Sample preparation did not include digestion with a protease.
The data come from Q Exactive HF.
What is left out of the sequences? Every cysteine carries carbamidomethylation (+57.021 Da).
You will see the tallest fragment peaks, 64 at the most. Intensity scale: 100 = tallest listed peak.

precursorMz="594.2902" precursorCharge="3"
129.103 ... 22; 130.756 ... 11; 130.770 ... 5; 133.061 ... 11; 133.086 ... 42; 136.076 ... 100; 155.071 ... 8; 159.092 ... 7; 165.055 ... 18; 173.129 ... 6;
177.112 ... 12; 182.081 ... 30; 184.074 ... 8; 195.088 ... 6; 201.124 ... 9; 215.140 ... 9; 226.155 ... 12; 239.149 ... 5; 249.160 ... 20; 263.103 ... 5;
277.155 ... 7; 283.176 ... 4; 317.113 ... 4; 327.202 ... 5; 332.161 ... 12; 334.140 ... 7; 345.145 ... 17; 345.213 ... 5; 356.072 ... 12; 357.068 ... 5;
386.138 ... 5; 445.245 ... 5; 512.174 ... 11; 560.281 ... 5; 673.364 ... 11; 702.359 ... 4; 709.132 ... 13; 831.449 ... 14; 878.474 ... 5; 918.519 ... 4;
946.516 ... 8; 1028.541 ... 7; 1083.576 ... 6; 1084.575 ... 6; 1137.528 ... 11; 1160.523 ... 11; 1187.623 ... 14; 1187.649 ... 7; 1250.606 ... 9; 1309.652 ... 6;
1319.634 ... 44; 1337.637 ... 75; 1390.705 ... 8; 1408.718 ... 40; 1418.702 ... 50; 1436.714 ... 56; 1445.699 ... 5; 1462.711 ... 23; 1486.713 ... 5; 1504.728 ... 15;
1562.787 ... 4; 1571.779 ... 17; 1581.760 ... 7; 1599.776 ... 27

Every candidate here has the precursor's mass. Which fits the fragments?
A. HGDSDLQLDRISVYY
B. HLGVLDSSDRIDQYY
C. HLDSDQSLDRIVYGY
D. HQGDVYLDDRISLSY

A.

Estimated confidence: 99%
Assigned peaks:
136.076  Imm-Y
173.129  internal IS-CO
182.081  y1
195.088  b2
201.124  internal IS
345.145  y2
512.174  b5
1028.541  y8
1137.528  b10
1250.606  b11
1309.652  a12
1319.634  b12-H2O
1337.637  b12
1408.718  a13
1418.702  b13-H2O
1436.714  b13
1571.779  a14
1581.760  b14-H2O
1599.776  b14